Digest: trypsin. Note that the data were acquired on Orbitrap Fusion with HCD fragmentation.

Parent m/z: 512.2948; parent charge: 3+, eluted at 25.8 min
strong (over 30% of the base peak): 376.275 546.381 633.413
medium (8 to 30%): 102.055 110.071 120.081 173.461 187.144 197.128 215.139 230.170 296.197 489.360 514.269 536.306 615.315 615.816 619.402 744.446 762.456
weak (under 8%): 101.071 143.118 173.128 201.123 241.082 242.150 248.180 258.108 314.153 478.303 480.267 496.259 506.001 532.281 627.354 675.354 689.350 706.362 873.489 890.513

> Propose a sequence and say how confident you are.
#1 LTVMSLQESGLK[TMT6plex], probability 0.99

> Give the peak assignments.
376.275 y1+, 489.360 y2+, 546.381 y3+, 633.413 y4+, 762.456 y5+, 890.513 y6+, 215.139 b2+, 532.281 b5+, 744.446 y5-H2O+, 873.489 y6-NH3+, 197.128 b2-H2O+, 296.197 b3-H2O+, 514.269 b5-H2O+, 627.354 b6-H2O+, 187.144 a2+, 173.128 TV-CO internal, 201.123 TV internal, 242.150 LQ internal, 258.108 QE internal, 101.071 Q immonium, 102.055 E immonium, 230.170 tag ion

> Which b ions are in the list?
b2 and b5.

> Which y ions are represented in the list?
y1, y2, y3, y4, y5 and y6.

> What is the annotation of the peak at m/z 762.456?
m/z 762.456 = y5+; the last 5 residues (ESGLK), charge 1+.